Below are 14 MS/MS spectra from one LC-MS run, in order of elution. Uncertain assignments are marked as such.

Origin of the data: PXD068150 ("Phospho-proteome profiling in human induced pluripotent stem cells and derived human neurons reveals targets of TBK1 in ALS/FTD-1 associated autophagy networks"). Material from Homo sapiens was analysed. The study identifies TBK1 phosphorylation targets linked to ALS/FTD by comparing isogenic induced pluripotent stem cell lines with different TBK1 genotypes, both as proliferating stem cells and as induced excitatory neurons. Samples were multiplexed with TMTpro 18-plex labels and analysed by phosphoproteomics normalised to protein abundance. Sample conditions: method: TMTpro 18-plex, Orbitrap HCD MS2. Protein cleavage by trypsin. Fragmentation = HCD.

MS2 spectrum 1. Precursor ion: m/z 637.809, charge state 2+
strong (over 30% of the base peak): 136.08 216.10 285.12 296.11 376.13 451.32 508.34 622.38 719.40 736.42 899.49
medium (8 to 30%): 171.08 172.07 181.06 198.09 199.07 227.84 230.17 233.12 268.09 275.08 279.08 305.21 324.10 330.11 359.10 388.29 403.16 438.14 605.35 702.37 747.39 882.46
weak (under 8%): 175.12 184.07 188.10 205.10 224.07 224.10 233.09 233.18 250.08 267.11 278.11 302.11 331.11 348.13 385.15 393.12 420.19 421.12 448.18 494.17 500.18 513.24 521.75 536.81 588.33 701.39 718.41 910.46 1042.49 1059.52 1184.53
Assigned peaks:
ion	m/z
y1	451.32
y2	508.34
y3	622.38
y4	736.42
y5	899.49
y6	1059.52
b2	216.10
b3	376.13
y3-NH3	605.35
y4-H2O	718.41
y4-NH3	719.40
y5-NH3	882.46
y6-NH3	1042.49
y6-NH3 2+	521.75
b2-H2O	198.09
b2-NH3	199.07
b3-NH3	359.10
a2	188.10
a3	348.13
int NG	172.07
int NC[Carbamidomethyl]	275.08
int YN	278.11
int C[Carbamidomethyl]Y-CO	296.11
int C[Carbamidomethyl]Y	324.10
int NC[Carbamidomethyl]Y	438.14
Imm-Y	136.08
whole tag	305.21
Top hit: TNC[Carbamidomethyl]YNNGK[TMTpro], 99%

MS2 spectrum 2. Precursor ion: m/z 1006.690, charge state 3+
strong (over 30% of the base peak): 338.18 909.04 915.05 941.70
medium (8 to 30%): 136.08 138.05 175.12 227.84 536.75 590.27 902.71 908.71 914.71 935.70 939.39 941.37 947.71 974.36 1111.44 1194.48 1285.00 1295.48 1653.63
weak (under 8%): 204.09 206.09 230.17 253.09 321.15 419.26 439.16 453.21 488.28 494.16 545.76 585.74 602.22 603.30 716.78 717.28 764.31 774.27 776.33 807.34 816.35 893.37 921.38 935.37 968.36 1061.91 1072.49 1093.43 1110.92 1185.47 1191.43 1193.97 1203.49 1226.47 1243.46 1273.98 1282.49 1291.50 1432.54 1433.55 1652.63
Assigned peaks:
ion	m/z
y1	175.12
y2	338.18
y3	453.21
y4	590.27
y6	776.33
y7	939.39
y9	1111.44
y10	1226.47
b1	419.26
y2-NH3	321.15
y7-H2O	921.38
y9-H2O	1093.43
y11-H3PO4	1295.48
y12-H3PO4	1432.54
y12-H3PO4 2+	716.78
y14-H3PO4	1652.63
b2-H3PO4	488.28
b3-H3PO4	603.30
b7-H3PO4 2+	585.74
b10-H3PO4 2+	764.31
int GEHD	439.16
Imm-Y	136.08
y12-H3PO4 2+ isotope	717.28
y12-H3PO4 isotope	1433.55
y14-H3PO4 isotope	1653.63
Top hit: [TMTpro]-NS[Phospho]DRS[Phospho]EDGYHS[Phospho]DGDYGEHDYR, 95%

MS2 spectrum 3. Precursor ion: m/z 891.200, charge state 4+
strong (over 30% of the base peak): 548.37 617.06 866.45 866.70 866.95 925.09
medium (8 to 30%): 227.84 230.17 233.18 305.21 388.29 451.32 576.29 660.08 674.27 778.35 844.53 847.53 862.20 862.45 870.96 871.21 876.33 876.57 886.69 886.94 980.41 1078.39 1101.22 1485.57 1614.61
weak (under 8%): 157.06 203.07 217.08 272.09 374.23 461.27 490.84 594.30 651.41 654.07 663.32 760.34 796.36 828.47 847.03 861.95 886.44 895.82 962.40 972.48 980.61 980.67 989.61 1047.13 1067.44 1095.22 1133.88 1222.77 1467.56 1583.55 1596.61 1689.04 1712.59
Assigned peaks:
ion	m/z
y1	451.32
y2	548.37
y3	980.67
y3 2+	490.84
y5	1222.77
y7 2+	876.57
y8 2+	925.09
y8 3+	617.06
y9 2+	989.61
y9 3+	660.08
y10 2+	1047.13
y14 3+	828.47
y16 3+	895.82
b3	674.27
b5	876.33
b7	1078.39
b12	1583.55
b13	1712.59
y9-H2O 2+	980.61
b2-H3PO4	461.27
b3-H3PO4	576.29
b4-H3PO4	663.32
b5-H3PO4	778.35
b7-H3PO4	980.41
b8-H3PO4	1067.44
b12-H3PO4	1485.57
b13-H3PO4	1614.61
p-H3PO4 4+	866.45
p-H2O 4+	886.44
p-NH3 4+	886.69
int SD	203.07
int SE	217.08
whole tag	305.21
p-H3PO4 4+ isotope	866.70
p-H3PO4 4+ 2nd isotope	866.95
p-NH3 4+ isotope	886.94
Top hit: [TMTpro]-S[Phospho]SDSDSDSSSEDEPPK[TMTpro]NQK[TMTpro]PK[TMTpro] selected as M+1, 80%; [TMTpro]-SS[Phospho]DSDSDSSSEDEPPK[TMTpro]NQK[TMTpro]PK[TMTpro] selected as M+1, 10%
These differ only in where the modification sits.

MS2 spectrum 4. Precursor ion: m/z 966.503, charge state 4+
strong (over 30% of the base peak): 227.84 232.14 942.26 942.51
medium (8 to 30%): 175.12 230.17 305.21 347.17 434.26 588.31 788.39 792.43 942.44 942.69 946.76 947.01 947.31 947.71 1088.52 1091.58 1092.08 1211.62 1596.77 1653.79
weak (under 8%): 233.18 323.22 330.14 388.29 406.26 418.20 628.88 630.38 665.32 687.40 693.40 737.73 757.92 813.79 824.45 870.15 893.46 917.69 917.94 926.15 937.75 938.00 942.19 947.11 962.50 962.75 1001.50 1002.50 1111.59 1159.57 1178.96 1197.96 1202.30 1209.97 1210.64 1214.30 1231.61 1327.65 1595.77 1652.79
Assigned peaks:
ion	m/z
y1	175.12
y2	232.14
y3	347.17
y4	418.20
y6	588.31
y8	788.39
y11	1001.50
y12	1088.52
y13	1159.57
y15	1327.65
y19	1595.77
y20	1652.79
y22 2+	1091.58
b1	434.26
b3	630.38
b4	687.40
b5	824.45
b6 2+	628.88
b7 2+	693.40
b8 2+	757.92
b11 3+	737.73
y3-NH3	330.14
b9-H3PO4 2+	792.43
a1	406.26
whole tag	305.21
y11 isotope	1002.50
y22 2+ isotope	1092.08
Top hit: [TMTpro]-EPVGHK[TMTpro]EES[Phospho]PK[TMTpro]GPGGGPAASGGVAEGIAN[Deamidated]GR, 90%

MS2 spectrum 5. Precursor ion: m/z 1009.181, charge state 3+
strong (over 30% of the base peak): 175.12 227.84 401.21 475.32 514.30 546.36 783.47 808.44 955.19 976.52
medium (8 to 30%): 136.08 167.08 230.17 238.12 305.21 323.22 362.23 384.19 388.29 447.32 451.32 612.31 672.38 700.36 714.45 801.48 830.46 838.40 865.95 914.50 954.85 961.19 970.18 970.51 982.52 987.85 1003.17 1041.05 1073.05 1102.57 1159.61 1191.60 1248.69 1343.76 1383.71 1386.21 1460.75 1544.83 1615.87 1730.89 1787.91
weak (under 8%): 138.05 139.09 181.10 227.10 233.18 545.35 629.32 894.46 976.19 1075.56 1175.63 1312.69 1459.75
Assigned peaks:
ion	m/z
y1	175.12
y3	401.21
y4	514.30
y5	629.32
y6	700.36
y9	1343.76
y9 2+	672.38
y11	1544.83
y12	1615.87
y12 2+	808.44
y13	1730.89
y13 2+	865.95
y14	1787.91
y14 2+	894.46
y17 2+	1073.05
b1	362.23
b2	475.32
b3	546.36
b5	714.45
y3-NH3	384.19
y17-CH4SO 2+	1041.05
y20-H3PO4 2+	1191.60
b6-H3PO4	783.47
b11-H3PO4	1312.69
b12-H3PO4	1383.71
a2	447.32
p-H3PO4 3+	976.52
p-CH4SO 3+	987.85
p-H2O 3+	1003.17
int PE	227.10
int PNK[TMTpro]AD	830.46
whole tag	305.21
Top hit: [TMTpro]-GIAPAS[Phospho]PM[Oxidation]LGN[Deamidated]ASNPNK[TMTpro]ADIPER, 90%

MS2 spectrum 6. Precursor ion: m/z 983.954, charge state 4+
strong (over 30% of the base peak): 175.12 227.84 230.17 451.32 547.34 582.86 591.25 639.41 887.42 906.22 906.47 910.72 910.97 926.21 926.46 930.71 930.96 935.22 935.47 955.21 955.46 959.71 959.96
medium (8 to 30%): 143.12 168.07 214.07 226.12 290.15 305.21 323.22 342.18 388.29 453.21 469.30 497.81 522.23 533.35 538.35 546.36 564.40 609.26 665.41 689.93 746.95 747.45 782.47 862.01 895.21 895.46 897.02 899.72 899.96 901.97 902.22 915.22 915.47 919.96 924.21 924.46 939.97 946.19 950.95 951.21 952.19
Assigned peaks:
ion	m/z
y1	175.12
y2	290.15
y3	453.21
b3 2+	469.30
b4 2+	497.81
b5 2+	547.34
b6 2+	582.86
b7 2+	639.41
b8 2+	689.93
b9 2+	746.95
b10 2+	782.47
b13 2+	897.02
y4-H3PO4	522.23
y5-H3PO4	609.26
whole tag	305.21
b9 2+ isotope	747.45
Top hit: [TMTpro]-K[TMTpro]AEGVALTNATGAVES[Phospho]TSQAGDRGS[Phospho]VSS[Phospho]YDR, 15%; [TMTpro]-K[TMTpro]AEGVALTNATGAVES[Phospho]TS[Phospho]QAGDRGSVSS[Phospho]YDR, 15%; [TMTpro]-K[TMTpro]AEGVALTNATGAVESTS[Phospho]QAGDRGS[Phospho]VSS[Phospho]YDR, 15%; [TMTpro]-K[TMTpro]AEGVALTNATGAVES[Phospho]T[Phospho]SQAGDRGSVSS[Phospho]YDR, 5%
These differ only in where the modification sits.

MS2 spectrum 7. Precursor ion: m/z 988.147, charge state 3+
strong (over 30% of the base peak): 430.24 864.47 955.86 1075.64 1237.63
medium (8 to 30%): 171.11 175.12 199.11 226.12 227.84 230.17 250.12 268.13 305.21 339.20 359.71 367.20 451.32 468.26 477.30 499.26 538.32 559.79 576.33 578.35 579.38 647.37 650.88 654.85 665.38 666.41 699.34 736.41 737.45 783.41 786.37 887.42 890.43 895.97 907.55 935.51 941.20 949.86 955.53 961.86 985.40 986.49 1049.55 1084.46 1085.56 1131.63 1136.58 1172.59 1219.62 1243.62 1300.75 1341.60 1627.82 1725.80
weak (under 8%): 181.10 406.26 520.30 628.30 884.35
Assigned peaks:
ion	m/z
y1	175.12
y4	430.24
y8	884.35
y9	985.40
y10	1084.46
y13	1341.60
y17	1725.80
b1	406.26
b2	477.30
b3	578.35
b4	665.38
b5	736.41
b6	864.47
b7	935.51
b8	1049.55
b9	1136.58
b10	1237.63
y5-H3PO4	499.26
y6-H3PO4	628.30
y7-H3PO4	699.34
y8-H3PO4	786.37
y9-H3PO4	887.42
y10-H3PO4	986.49
y11-H3PO4	1085.56
y12-H3PO4	1172.59
y13-H3PO4	1243.62
y17-H3PO4	1627.82
b4-H2O	647.37
b10-H2O	1219.62
int VA	171.11
int TP-H2O	181.10
int TP	199.11
whole tag	305.21
Top hit: [TMTpro]-TATSAQANSTPTSVASVVTSAES[Phospho]PASR, 99%

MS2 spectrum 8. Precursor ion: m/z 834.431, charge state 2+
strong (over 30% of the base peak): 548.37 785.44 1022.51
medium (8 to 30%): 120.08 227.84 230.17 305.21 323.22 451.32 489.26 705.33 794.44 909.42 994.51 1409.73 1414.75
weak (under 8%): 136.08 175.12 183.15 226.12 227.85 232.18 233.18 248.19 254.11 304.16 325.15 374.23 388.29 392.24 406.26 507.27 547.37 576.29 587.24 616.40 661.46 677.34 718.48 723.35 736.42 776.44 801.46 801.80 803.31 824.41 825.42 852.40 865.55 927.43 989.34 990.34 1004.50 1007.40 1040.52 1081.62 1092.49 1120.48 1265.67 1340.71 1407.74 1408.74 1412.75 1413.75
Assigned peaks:
ion	m/z
y1	451.32
y2	548.37
y3	661.46
y4	718.48
y5	865.55
y7	1081.62
b2	587.24
b4	803.31
b6	1007.40
b7	1120.48
b2-H3PO4	489.26
b3-H3PO4	576.29
b4-H3PO4	705.33
b5-H3PO4	852.40
b6-H3PO4	909.42
b7-H3PO4	1022.51
a7	1092.49
p-H3PO4 2+	785.44
p-H2O 2+	825.42
Imm-F	120.08
whole tag	305.21
Top hit: [TMTpro]-S[Phospho]DSEFGIPK[TMTpro], 85%; [TMTpro]-SDS[Phospho]EFGIPK[TMTpro], 15%
These differ only in where the modification sits.

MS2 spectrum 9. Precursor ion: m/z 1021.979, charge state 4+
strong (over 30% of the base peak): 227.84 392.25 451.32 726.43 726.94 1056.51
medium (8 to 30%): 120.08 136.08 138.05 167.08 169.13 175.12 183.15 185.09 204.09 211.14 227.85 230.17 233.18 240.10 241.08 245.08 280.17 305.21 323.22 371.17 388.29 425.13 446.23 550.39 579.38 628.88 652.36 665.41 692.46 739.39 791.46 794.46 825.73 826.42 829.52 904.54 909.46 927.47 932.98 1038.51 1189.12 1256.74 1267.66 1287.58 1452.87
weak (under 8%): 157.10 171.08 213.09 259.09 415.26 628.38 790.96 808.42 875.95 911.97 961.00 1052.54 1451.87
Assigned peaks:
ion	m/z
y1	451.32
y2	579.38
y3	692.46
y4	829.52
y4 2+	415.26
y9 2+	628.38
y11	1451.87
y11 2+	726.43
y12 2+	790.96
b1	392.25
b3	652.36
b4	739.39
b5	826.42
b6	927.47
b7	1056.51
b5-H2O	808.42
b6-H2O	909.46
b7-H2O	1038.51
int PLC[Carbamidomethyl]	371.17
Imm-Y	136.08
whole tag	305.21
y9 2+ isotope	628.88
y11 2+ isotope	726.94
y12 2+ isotope	791.46
y11 isotope	1452.87
Top hit: [TMTpro]-SPYSSTEPLC[Carbamidomethyl]S[Phospho]PS[Phospho]ESDSDLEPVGAGIQHLQK[TMTpro] selected as M+1, 25%; [TMTpro]-SPYSSTEPLC[Carbamidomethyl]S[Phospho]PSES[Phospho]DSDLEPVGAGIQHLQK[TMTpro] selected as M+1, 25%; [TMTpro]-SPYSSTEPLC[Carbamidomethyl]S[Phospho]PSESDS[Phospho]DLEPVGAGIQHLQK[TMTpro] selected as M+1, 25%; [TMTpro]-SPYSSTEPLC[Carbamidomethyl]SPS[Phospho]ES[Phospho]DSDLEPVGAGIQHLQK[TMTpro] selected as M+1, 5%
These differ only in where the modification sits.

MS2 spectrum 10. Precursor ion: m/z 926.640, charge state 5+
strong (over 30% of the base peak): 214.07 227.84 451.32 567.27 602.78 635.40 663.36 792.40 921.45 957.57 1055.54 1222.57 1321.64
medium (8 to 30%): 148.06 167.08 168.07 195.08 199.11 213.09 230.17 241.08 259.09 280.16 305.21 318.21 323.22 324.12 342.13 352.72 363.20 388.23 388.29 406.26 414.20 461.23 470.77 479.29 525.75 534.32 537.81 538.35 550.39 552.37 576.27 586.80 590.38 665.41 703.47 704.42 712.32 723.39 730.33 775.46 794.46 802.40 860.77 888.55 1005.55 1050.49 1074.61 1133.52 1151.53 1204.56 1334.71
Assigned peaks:
ion	m/z
y1	148.06
b1	406.26
b2	534.32
b3	663.36
b4	792.40
b5	921.45
b6	1050.49
b7	1151.53
b8	1222.57
b9	1321.64
b7-H2O	1133.52
b8-H2O	1204.56
int PTSQ	414.20
int SPSK[TMTpro]	704.42
whole tag	305.21
Top hit: [TMTpro]-TQEEEETAVPTSQGTGTPC[Carbamidomethyl]LTLC[Carbamidomethyl]LASPSK[TMTpro]SLEMSHDE, 90%

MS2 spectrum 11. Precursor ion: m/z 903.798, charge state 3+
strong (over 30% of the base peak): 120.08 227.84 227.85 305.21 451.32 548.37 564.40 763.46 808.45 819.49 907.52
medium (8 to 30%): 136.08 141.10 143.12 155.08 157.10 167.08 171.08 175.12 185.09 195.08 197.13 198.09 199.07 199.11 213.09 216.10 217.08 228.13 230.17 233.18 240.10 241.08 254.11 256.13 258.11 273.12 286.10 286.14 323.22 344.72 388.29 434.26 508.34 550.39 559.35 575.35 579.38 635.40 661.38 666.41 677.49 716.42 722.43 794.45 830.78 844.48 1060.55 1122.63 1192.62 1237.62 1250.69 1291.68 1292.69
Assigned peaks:
ion	m/z
y1	451.32
y2	548.37
y3	635.40
y4	722.43
y5	819.49
b1	434.26
b3	661.38
b4	808.45
b5	907.52
b8-H3PO4	1192.62
b9-H3PO4	1291.68
Imm-F	120.08
whole tag	305.21
b9-H3PO4 isotope	1292.69
Top hit: [TMTpro]-ELNFVTDS[Phospho]VEQELPSSPK[TMTpro] selected as M+2, 70%; [TMTpro]-ELNFVT[Phospho]DSVEQELPSSPK[TMTpro] selected as M+2, 30%
These differ only in where the modification sits.

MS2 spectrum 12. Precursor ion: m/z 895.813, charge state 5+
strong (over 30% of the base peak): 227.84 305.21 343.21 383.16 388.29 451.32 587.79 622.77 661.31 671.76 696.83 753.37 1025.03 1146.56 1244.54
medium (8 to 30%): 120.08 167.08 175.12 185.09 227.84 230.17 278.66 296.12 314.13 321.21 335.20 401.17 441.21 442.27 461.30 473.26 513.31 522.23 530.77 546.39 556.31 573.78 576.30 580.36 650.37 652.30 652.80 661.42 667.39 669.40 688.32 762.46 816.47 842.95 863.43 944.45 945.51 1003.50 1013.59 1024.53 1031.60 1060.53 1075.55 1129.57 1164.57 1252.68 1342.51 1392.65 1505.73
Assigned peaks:
ion	m/z
y1	175.12
y3	343.21
y12	1342.51
y12 2+	671.76
y14 2+	944.45
b1	442.27
b2	556.31
b2 2+	278.66
b3	669.40
b3 2+	335.20
b4	816.47
b5	945.51
b5 2+	473.26
b6	1060.53
b6 2+	530.77
b7 2+	587.79
b8 2+	661.31
b9	1392.65
b9 2+	696.83
b10	1505.73
b10 2+	753.37
y12-H3PO4	1244.54
y12-H3PO4 2+	622.77
y16-H3PO4 2+	1003.50
b8-H2O 2+	652.30
b9-NH3 2+	688.32
int PS-H2O	167.08
int PS	185.09
int PSE-H2O	296.12
int PSE	314.13
int LK[TMTpro]	546.39
int DLK[TMTpro]	661.42
int TDLK[TMTpro]	762.46
Imm-F	120.08
whole tag	305.21
b8-H2O 2+ isotope	652.80
Top hit: [TMTpro]-HNLFEDNM[Oxidation]ALPSES[Phospho]VSSLTDLK[TMTpro]PPTGS[Phospho]NQAS[Phospho]PAR, 15%; [TMTpro]-HNLFEDNM[Oxidation]ALPSESVS[Phospho]SLTDLK[TMTpro]PPTGS[Phospho]NQAS[Phospho]PAR, 15%; [TMTpro]-HNLFEDNM[Oxidation]ALPSESVSS[Phospho]LTDLK[TMTpro]PPTGS[Phospho]NQAS[Phospho]PAR, 10%; [TMTpro]-HNLFEDNM[Oxidation]ALPS[Phospho]ESVSSLTDLK[TMTpro]PPTGS[Phospho]NQAS[Phospho]PAR, 10%
These differ only in where the modification sits.

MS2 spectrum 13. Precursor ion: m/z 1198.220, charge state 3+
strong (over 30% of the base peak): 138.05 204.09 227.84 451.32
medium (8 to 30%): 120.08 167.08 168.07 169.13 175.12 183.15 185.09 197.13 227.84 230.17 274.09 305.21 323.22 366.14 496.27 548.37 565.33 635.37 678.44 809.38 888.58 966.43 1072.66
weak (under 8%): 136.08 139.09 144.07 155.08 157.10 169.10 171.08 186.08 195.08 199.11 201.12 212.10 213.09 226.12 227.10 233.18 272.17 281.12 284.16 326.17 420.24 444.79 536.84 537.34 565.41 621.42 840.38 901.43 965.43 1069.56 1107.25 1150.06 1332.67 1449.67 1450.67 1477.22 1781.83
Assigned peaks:
ion	m/z
y1	451.32
y3	621.42
y4	678.44
y6	888.58
y6 2+	444.79
y8	1072.66
y8 2+	536.84
y13 2+	840.38
b4	809.38
b6-H2O	965.43
Imm-F	120.08
whole tag	305.21
y8 2+ isotope	537.34
Top hit: [TMTpro]-M[Oxidation]QNN[Deamidated]SSPSISPNTSFT[Phospho]S[Phospho]DGSPSPLGGIK[TMTpro], 20%; [TMTpro]-M[Oxidation]QN[Deamidated]NSSPSISPNTSFT[Phospho]S[Phospho]DGSPSPLGGIK[TMTpro], 15%; [TMTpro]-M[Oxidation]QNNSS[Phospho]PSIS[Phospho]PNTSFTSDGSPSPLGGIK[TMTpro] selected as M+1, 10%

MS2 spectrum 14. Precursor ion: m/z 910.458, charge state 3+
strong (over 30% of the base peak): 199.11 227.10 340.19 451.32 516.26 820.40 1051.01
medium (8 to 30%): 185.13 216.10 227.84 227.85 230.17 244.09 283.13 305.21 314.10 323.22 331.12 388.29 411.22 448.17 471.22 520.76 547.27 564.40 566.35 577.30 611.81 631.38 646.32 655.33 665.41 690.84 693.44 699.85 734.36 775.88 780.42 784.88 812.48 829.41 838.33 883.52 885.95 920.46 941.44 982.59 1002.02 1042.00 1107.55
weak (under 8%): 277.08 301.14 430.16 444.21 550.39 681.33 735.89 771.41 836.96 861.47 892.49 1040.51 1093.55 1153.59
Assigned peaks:
ion	m/z
y5	516.26
b5	941.44
b5 2+	471.22
b6	1040.51
b6 2+	520.76
b7	1153.59
b7 2+	577.30
b10 2+	699.85
b13 2+	829.41
b14 2+	885.95
b17 2+	1051.01
b18 2+	1107.55
b3-H3PO4	631.38
b8-H2O 2+	611.81
b9-H2O 2+	655.33
b10-H2O 2+	690.84
b11-H2O 2+	734.36
b12-H2O 2+	784.88
b13-H3PO4 2+	780.42
b13-H2O 2+	820.40
b14-H3PO4 2+	836.96
b15-H2O 2+	920.46
b17-H3PO4 2+	1002.02
b17-H2O 2+	1042.00
int SQD	331.12
int IPE	340.19
int PEIA	411.22
int LSQD	444.21
whole tag	305.21
Top hit: [TMTpro]-TRS[Phospho]PDVISSASTALSQDIPEIAS, 85%